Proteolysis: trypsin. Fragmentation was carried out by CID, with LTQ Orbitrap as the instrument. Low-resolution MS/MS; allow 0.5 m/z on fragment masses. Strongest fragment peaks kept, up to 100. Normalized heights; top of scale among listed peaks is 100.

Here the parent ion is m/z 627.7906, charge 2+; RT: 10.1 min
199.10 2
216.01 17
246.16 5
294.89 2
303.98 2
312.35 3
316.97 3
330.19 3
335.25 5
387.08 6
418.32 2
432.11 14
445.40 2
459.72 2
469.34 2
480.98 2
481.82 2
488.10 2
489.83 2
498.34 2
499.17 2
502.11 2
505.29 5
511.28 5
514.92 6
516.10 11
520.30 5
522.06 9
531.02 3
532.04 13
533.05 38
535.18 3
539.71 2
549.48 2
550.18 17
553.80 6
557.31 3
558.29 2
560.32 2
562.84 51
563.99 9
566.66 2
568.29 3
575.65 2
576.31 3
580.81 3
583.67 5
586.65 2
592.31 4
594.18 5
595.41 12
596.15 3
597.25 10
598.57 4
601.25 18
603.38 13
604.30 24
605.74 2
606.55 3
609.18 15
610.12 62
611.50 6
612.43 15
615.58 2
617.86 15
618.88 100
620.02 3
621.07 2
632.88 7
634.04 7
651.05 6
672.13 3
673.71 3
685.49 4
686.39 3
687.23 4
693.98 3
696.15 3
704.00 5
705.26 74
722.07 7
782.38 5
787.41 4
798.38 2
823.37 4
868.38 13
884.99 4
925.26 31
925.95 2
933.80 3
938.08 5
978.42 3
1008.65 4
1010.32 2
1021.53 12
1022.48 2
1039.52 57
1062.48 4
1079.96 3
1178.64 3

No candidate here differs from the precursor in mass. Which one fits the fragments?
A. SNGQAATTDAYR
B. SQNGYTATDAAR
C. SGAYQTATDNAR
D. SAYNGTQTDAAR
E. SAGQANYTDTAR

B; SQNGYTATDAAR. Count of matched b and y ions: 3 for A, 18 for B, 5 for C, 9 for D and 5 for E.

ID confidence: almost certain
Interpreted peaks:
ion	m/z
y2 +AR	246.16
y3 +A	316.97
y4 +D	432.11
y5 +T	533.05
y6 +A	604.30
y7 +T	705.26
y8 +Y	868.38
y9 +G	925.26
y10 +N	1039.52
b2 +SQ	216.01
b3 +N	330.19
b4 +G	387.08
b5 +Y	550.18
b6 +T	651.05
b8 +AT	823.37
y5-NH3	516.10
y7-H2O	687.23
y10-H2O	1021.53
b2-NH3	199.10
b5-H2O	532.04
b11-H2O	1062.48
a5	522.06
precursor-H2O^2	618.88